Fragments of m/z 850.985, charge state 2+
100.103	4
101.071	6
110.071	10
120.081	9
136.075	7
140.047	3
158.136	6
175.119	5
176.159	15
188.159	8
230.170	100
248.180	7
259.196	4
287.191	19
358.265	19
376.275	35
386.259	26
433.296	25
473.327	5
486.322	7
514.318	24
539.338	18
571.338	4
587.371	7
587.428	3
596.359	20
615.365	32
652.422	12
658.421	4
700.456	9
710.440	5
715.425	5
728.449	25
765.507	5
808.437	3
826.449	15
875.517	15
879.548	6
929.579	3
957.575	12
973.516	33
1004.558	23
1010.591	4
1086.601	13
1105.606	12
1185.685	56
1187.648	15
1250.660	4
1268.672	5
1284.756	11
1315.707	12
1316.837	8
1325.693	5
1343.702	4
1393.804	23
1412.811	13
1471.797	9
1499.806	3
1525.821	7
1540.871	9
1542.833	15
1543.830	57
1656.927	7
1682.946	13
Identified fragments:
230.170 → cleaved tag
376.275 → y1
973.516 → y6
615.365 → b4
386.259 → b2
728.449 → b5
433.296 → y2
514.318 → b3
1004.558 → b7
596.359 → y3
287.191 → b1
358.265 → a2
875.517 → b6
826.449 → y5
1187.648 → y8
1086.601 → y7
1105.606 → b8
1315.707 → y9
700.456 → a5
120.081 → Imm-F
136.075 → Imm-Y
587.371 → a4
486.322 → a3
101.071 → Imm-Q
710.440 → b5-H2O
1268.672 → b9
1325.693 → b10
259.196 → a1
1250.660 → b9-H2O
808.437 → y5-H2O
Candidate peptides:
  [TMT6plex]-GVQTIFETYGK[TMT6plex] - near certain, 99%
Formula: C73[13C]8H127N15[15N]2O22
Matched intensity: 59%
Bonds covered: 10 of 10
Protein match: Dehydrogenase/reductase SDR family member 1 (NEMVEDRAFT_v1g172704, A7SP30)
Protein's organism: Nematostella vectensis
Observed mass: 1699.955 Da

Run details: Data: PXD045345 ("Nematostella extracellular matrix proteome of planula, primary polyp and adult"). Origin (species): Nematostella vectensis. Proteins were proteolysed with trypsin. Run on Q Exactive.